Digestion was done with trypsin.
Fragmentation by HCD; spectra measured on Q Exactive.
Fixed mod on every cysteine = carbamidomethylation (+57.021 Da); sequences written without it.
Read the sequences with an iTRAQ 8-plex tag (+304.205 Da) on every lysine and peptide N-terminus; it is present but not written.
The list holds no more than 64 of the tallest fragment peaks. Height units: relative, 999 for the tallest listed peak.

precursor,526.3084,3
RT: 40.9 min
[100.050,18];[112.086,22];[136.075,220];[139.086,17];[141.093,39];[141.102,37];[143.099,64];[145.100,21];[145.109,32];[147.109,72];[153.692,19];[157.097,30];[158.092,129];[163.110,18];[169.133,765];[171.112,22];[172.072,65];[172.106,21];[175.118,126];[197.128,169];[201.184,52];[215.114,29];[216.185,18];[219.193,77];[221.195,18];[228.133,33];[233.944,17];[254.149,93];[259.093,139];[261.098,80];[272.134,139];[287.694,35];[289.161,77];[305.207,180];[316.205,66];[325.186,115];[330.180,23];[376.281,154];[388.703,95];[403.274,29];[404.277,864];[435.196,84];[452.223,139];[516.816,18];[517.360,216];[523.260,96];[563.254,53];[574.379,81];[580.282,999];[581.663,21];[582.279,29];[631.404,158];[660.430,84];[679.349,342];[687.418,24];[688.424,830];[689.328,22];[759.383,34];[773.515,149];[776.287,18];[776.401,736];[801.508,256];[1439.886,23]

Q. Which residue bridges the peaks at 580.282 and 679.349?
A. Difference 99.067, in line with valine (V) (residue mass 99.068).

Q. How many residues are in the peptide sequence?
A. 14 residues in total.

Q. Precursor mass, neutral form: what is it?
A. The expression (m/z − 1.00728) × 3 evaluates to 1575.903 Da.

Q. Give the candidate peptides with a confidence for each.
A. VIGGGLPVGAYGGR
Estimated probability: 99%
Close rivals: none close

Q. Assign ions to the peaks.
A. 112.086 -> imm R-NH3 | 136.075 -> imm Y | 157.097 -> internal VG | 158.092 -> y_1-NH3 | 169.133 -> internal PV-CO | 171.112 -> internal IG | 172.072 -> internal GGG | 175.118 -> y_1 | 197.128 -> internal PV | 215.114 -> y_2-NH3 | 228.133 -> internal IGG | 254.149 -> internal PVG | 272.134 -> y_3-NH3 | 289.161 -> y_3 | 325.186 -> internal GGLP | 376.281 -> a_1 | 388.703 -> y_8++ | 404.277 -> b_1 | 435.196 -> y_4-NH3 | 452.223 -> y_4 | 517.360 -> b_2 | 523.260 -> y_5 | 563.254 -> y_6-NH3 | 574.379 -> b_3 | 580.282 -> y_6 | 631.404 -> b_4 | 660.430 -> a_5 | 679.349 -> y_7 | 688.424 -> b_5 | 759.383 -> y_8-NH3 | 773.515 -> a_6 | 776.401 -> y_8 | 801.508 -> b_6

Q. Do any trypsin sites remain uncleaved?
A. None were missed.